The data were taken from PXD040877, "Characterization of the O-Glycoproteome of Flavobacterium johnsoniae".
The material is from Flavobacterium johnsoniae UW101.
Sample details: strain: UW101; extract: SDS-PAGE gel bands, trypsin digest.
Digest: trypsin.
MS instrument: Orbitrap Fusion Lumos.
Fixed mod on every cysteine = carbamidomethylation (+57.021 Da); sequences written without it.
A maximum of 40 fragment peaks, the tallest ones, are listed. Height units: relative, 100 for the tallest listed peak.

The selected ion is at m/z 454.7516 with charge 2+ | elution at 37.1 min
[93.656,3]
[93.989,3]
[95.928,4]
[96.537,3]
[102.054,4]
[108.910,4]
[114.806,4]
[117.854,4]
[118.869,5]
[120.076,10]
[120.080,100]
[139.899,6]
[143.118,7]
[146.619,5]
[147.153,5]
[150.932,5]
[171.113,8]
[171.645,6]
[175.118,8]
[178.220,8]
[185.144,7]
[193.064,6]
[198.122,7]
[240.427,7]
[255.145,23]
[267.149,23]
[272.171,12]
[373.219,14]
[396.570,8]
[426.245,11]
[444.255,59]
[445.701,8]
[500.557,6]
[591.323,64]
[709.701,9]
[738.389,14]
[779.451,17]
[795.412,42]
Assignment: LGFFATPR, probability 99%
Modified residues: none; Elemental formula: C44H65N11O10; Precursor error: -3.2 ppm; Protein match: TonB-dependent receptor (Fjoh_1451, A5FJY5); Residues: 388-395; Organism: Flavobacterium johnsoniae; Observed mass: 907.489 Da; Residues the ladder does not order: none
Fragment assignments:
[93.656,3] ?
[93.989,3] ?
[95.928,4] ?
[96.537,3] ?
[102.054,4] ?
[108.910,4] ?
[114.806,4] ?
[117.854,4] ?
[118.869,5] ?
[120.076,10] ?
[120.080,100] Imm-F
[139.899,6] ?
[143.118,7] a2
[146.619,5] ?
[147.153,5] ?
[150.932,5] ?
[171.113,8] b2
[171.645,6] ?
[175.118,8] y1
[178.220,8] ?
[185.144,7] ?
[193.064,6] ?
[198.122,7] ?
[240.427,7] ?
[255.145,23] y2-NH3
[267.149,23] ?
[272.171,12] y2
[373.219,14] y3
[396.570,8] ?
[426.245,11] y4-H2O
[444.255,59] y4
[445.701,8] ?
[500.557,6] ?
[591.323,64] y5
[709.701,9] ?
[738.389,14] y6
[779.451,17] ?
[795.412,42] y7